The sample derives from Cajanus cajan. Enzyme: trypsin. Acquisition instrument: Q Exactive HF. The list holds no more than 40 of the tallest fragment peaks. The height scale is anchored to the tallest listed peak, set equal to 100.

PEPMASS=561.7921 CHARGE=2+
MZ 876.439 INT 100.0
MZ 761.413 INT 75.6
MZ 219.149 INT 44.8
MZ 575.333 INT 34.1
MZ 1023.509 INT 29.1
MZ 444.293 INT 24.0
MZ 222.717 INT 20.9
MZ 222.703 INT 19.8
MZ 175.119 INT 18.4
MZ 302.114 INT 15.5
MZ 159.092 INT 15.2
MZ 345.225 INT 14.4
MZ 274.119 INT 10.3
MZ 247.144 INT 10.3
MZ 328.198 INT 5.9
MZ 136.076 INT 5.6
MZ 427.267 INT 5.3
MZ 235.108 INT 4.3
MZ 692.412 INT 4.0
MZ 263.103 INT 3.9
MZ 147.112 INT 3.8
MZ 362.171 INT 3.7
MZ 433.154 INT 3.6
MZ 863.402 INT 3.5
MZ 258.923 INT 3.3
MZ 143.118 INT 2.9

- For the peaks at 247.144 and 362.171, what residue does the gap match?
  Observed 115.027, residue mass 115.027, matched to aspartate (D).

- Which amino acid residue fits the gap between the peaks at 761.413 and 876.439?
  The gap amounts to 115.026; the matching residue is aspartate (D) at residue mass 115.027.

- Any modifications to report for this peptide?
  No, nothing to report.

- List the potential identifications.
  VFDWMVGIR
Reliability: confident, 99%

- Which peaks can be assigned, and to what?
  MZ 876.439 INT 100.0 y7
MZ 761.413 INT 75.6 y6
MZ 219.149 INT 44.8 a2
MZ 575.333 INT 34.1 y5
MZ 1023.509 INT 29.1 y8
MZ 444.293 INT 24.0 y4
MZ 222.717 INT 20.9 unknown
MZ 222.703 INT 19.8 unknown
MZ 175.119 INT 18.4 y1
MZ 302.114 INT 15.5 internal DW
MZ 159.092 INT 15.2 Imm-W
MZ 345.225 INT 14.4 y3
MZ 274.119 INT 10.3 internal DW-CO
MZ 247.144 INT 10.3 b2
MZ 328.198 INT 5.9 y3-NH3
MZ 136.076 INT 5.6 unknown
MZ 427.267 INT 5.3 y4-NH3
MZ 235.108 INT 4.3 internal FD-CO
MZ 692.412 INT 4.0 unknown
MZ 263.103 INT 3.9 internal FD
MZ 147.112 INT 3.8 unknown
MZ 362.171 INT 3.7 b3
MZ 433.154 INT 3.6 internal DWM
MZ 863.402 INT 3.5 unknown
MZ 258.923 INT 3.3 unknown
MZ 143.118 INT 2.9 unknown

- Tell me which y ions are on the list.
  y1, y3, y4, y5, y6, y7 and y8.